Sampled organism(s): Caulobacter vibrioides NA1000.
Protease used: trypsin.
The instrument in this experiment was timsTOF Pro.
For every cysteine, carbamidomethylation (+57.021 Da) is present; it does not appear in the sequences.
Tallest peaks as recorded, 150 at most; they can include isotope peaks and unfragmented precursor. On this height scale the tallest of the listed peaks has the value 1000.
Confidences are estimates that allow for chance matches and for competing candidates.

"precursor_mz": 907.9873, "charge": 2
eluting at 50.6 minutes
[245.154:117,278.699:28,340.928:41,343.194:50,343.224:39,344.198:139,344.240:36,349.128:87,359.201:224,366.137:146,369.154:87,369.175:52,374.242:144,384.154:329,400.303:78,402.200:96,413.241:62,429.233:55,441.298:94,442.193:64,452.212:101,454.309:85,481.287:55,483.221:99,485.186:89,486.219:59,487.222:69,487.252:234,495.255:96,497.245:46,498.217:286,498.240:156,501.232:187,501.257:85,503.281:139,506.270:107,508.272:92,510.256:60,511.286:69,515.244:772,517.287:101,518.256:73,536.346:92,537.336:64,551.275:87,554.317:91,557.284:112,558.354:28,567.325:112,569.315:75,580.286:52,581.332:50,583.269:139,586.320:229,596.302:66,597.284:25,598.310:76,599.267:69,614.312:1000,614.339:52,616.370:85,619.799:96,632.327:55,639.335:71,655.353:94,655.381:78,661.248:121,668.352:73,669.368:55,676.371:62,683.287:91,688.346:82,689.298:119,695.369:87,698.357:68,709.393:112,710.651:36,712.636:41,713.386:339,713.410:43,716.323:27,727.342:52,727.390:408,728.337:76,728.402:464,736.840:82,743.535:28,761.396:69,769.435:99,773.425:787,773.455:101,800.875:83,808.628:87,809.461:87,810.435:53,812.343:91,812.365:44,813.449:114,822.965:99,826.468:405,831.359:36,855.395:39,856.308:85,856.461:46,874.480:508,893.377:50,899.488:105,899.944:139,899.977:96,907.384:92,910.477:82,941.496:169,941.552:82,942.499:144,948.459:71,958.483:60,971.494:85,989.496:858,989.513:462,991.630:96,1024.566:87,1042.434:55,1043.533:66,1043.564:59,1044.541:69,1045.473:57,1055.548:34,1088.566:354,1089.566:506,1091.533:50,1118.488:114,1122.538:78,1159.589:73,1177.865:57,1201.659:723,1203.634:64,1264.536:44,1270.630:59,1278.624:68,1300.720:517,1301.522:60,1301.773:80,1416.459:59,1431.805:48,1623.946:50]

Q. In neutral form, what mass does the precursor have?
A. The value is 1813.960 Da, the product of (m/z − 1.00728) and 2.

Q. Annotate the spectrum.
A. y(3) at 359.201 | y(4) at 506.270 | y(6) at 676.371 | y(7) at 773.425 | y(8) at 874.480 | y(9) at 989.513 | y(9)++ at 495.255 | y(10) at 1088.566 | y(11) at 1201.659 | y(12) at 1300.720 | b(5) at 515.244 | b(6) at 614.312 | b(7) at 727.390 | b(8) at 826.468 | b(9) at 941.496 | y(8)-H2O at 856.461 | y(8)-NH3++ at 429.233 | y(9)-H2O at 971.494 | y(15)-NH3++ at 813.449 | b(4)-H2O at 384.154 | b(5)-NH3 at 498.217 | b(6)-H2O at 596.302 | b(6)-NH3 at 597.284 | b(7)-H2O at 709.393 | a(5) at 487.252 | a(6) at 586.320 | parent-NH3++ at 899.488 | internal TQI at 343.194 | b(9) M+1 at 942.499

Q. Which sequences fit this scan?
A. GDTQIVLVDTPGIFSPR
Estimated confidence: very high

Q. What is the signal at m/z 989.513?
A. You are looking at y(9) at m/z 989.513, which corresponds to the last 9 residues (DTPGIFSPR), charge 1+.

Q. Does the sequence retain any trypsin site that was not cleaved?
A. No site was missed.

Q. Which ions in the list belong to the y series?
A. y3, y4, y6, y7, y8, y9, y10, y11 and y12.